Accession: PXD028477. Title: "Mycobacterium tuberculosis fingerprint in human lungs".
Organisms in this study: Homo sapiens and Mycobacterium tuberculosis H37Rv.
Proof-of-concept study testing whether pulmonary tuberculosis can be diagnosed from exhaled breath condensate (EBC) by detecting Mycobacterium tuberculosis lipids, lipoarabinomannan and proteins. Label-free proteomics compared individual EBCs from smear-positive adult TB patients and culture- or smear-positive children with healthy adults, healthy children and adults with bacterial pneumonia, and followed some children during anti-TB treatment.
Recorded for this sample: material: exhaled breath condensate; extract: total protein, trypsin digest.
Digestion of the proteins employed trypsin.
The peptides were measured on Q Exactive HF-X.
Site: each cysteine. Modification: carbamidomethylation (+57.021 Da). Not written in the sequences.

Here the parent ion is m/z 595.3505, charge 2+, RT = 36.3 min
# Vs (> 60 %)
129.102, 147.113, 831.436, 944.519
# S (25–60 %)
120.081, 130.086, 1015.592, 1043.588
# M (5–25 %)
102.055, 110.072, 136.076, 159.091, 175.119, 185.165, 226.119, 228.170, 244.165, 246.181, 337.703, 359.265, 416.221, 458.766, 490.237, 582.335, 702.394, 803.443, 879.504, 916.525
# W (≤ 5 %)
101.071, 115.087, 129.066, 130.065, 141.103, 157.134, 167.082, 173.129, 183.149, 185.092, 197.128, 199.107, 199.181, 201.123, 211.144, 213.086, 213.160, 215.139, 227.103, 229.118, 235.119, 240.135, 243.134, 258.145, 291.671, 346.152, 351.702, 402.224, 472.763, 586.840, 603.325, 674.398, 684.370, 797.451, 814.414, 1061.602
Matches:
- KK(hex)QHLFVK (60%)
- K(hex)KQHLFVK (30%)
Taxon: Homo sapiens | Measured neutral mass: 1188.686 Da
Interpreted peaks (best match):
147.113	y1
246.181	y2
1061.602	y7
684.370	b4
797.451	b5
944.519	b6
472.763	b6^2+
1043.588	b7
129.102	y1-18
130.086	y1-17
228.170	y2-18
402.224	b2-17
916.525	a6
1015.592	a7
586.840	precursor-17^2+
101.071	immonium Q
110.072	immonium H
120.081	immonium F